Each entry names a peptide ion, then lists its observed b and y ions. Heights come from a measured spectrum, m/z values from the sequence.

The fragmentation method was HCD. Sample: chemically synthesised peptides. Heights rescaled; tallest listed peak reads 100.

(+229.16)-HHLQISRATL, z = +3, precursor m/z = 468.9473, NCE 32
132.1019  6 = y1+
230.6475  5 = y4++
233.1496  3 = y2+
252.6477  65 = b2++
309.1897  29 = b3++
367.2291  100 = b1+
373.2190  41 = b4++
429.7610  10 = b5++
460.2878  5 = y4+
473.2770  6 = b6++
504.2880  98 = b2+
519.8063  10 = y9++
547.3198  32 = y5+
551.3276  3 = b7++
617.3721  16 = b3+
660.4039  62 = y6+
788.4625  84 = y7+
901.5466  24 = y8+

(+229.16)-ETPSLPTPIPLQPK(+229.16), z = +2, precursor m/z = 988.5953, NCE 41
359.2128  42 = b1+
376.2757  18 = y1+
460.2605  39 = b2+
473.3285  100 = y2+
557.3132  2 = b3+
601.3871  6 = y3+
644.3453  34 = b4+
714.4711  2 = y4+
757.4293  25 = b5+
811.5239  20 = y5+
854.4821  2 = b6+
955.5298  8 = b7+
1021.6607  2 = y7+
1165.6666  2 = b9+

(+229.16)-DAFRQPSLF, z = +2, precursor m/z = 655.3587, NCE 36
166.0863  11 = y1+
279.1703  12 = y2+
345.1971  37 = b1+
360.2055  49 = b4++
416.2343  26 = b2+
424.2348  30 = b5++
463.2551  17 = y4+
472.7612  5 = b6++
516.2772  45 = b7++
563.3027  35 = b3+
572.8193  31 = b8++
719.4038  25 = b4+
747.4148  10 = y6+
847.4623  4 = b5+
894.4832  12 = y7+
965.5203  100 = y8+
1031.5471  9 = b7+

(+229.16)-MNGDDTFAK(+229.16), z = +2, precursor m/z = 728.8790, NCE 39
361.2107  62 = b1+
376.2757  90 = y1+
447.3128  60 = y2+
475.2536  37 = b2+
532.2751  12 = b3+
594.3813  31 = y3+
647.3020  63 = b4+
695.4290  72 = y4+
762.3290  100 = b5+
810.4559  35 = y5+
863.3766  26 = b6+
925.4828  7 = y6+
1010.4451  23 = b7+
1081.4822  19 = b8+
1096.5472  20 = y8+

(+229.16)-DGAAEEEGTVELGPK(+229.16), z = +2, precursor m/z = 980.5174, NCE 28
345.1971  45 = b1+
376.2757  15 = y1+
402.2186  10 = b2+
473.2557  28 = b3+
473.3285  63 = y2+
530.3500  100 = y3+
544.2928  25 = b4+
643.4340  45 = y4+
673.3354  32 = b5+
772.4766  27 = y5+
802.3781  27 = b6+
871.5450  13 = y6+
931.4206  30 = b7+
988.4421  11 = b8+
1029.6141  21 = y8+
1089.4897  13 = b9+
1158.6567  11 = y9+
1188.5582  11 = b10+
1287.6993  7 = y10+
1317.6008  18 = b11+
1416.7419  4 = y11+
1430.6848  10 = b12+
1615.8376  3 = y14+

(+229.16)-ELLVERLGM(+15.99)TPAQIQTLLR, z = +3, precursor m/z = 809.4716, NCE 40
175.1190  48 = y1+
288.2030  6 = y2+
359.2128  30 = b1+
401.2871  5 = y3+
472.2969  24 = b2+
485.3002  21 = b6++
502.3347  7 = y4+
520.3166  5 = y9++
541.8422  1 = b7++
570.3529  5 = b8++
585.3809  42 = b3+
630.3933  10 = y5+
643.8706  2 = b9++
684.4493  36 = b4+
694.3945  8 = b10++
743.4774  11 = y6+
778.4394  8 = b12++
807.4614  2 = y14++
813.4919  21 = b5+
842.4687  16 = b13++
871.5359  10 = y7+
899.0107  4 = b14++
942.5731  11 = y8+
963.0400  2 = b15++
1013.5638  1 = b16++
1039.6259  100 = y9+
1126.6479  2 = b18++
1139.6986  2 = b8+
1140.6736  14 = y10+

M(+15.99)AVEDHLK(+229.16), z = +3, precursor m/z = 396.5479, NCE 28
219.0798  10 = b2+
245.1835  3 = y2++
313.7130  28 = y3++
318.1482  37 = b3+
350.1420  3 = b6++
371.2265  40 = y4++
376.2757  100 = y1+
435.7478  58 = y5++
485.2820  97 = y6++
489.3598  53 = y2+
520.8005  55 = y7++
562.2177  5 = b5+
626.4187  3 = y3+
741.4457  3 = y4+

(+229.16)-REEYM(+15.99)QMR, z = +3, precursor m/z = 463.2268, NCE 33
175.1190  82 = y1+
193.6393  22 = b1++
258.1606  35 = b2++
306.1594  11 = y2+
322.6819  100 = b3++
404.2136  25 = b4++
434.2180  35 = y3+
541.7606  30 = b6++
581.2534  22 = y4+
607.2808  25 = b7++
744.3168  16 = y5+

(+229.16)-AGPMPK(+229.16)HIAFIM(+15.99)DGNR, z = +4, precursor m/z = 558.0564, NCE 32
120.0811  3 = imm(F)
175.1190  5 = y1+
301.2073  2 = b1+
304.6265  1 = y5++
346.1833  27 = y3+
358.2288  18 = b2+
361.1685  3 = y6++
393.2354  97 = b7+++
430.9301  38 = b8+++
434.7027  2 = y7++
454.6091  68 = b9+++
461.2103  12 = y4+
503.6319  26 = b10+++
520.8200  100 = b6++
541.3266  5 = b11+++
548.6345  2 = y12+++
586.3220  22 = b4+
589.3494  86 = b7++
590.3384  18 = b12+++
595.2928  2 = y10++
608.2457  21 = y5+
628.6807  5 = b13+++
645.8915  9 = b8++
681.4100  10 = b9++
721.3298  12 = y6+
754.9442  8 = b10++
773.9217  1 = y11++
811.4863  2 = b11++
822.4481  4 = y12++
868.3982  20 = y7+
939.4353  32 = y8+
1052.5193  4 = y9+

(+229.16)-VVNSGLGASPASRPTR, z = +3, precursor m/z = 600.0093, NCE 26
175.1190  56 = y1+
329.2386  42 = b1+
373.2194  35 = y3+
392.7249  44 = y7++
428.3070  15 = b2+
436.2408  31 = y8++
500.2701  23 = y10++
542.3500  8 = b3+
585.3229  100 = y12++
628.8389  15 = y13++
685.8604  31 = y14++
686.4034  56 = b5+
687.3896  15 = y6+
713.4042  62 = b13++
735.3946  77 = y15++
784.4424  37 = y7+
799.4875  27 = b6+
812.4544  79 = b15++
856.5090  19 = b7+
871.4744  10 = y8+
927.5461  17 = b8+
1014.5781  21 = b9+

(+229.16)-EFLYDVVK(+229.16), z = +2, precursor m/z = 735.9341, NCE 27
359.2128  53 = b1+
376.2757  70 = y1+
475.3441  31 = y2+
506.2812  35 = b2+
574.4125  100 = y3+
619.3653  52 = b3+
689.4395  30 = y4+
782.4286  25 = b4+
852.5028  42 = y5+
897.4556  77 = b5+
965.5869  17 = y6+
996.5240  19 = b6+
1095.5924  18 = b7+
1112.6553  19 = y7+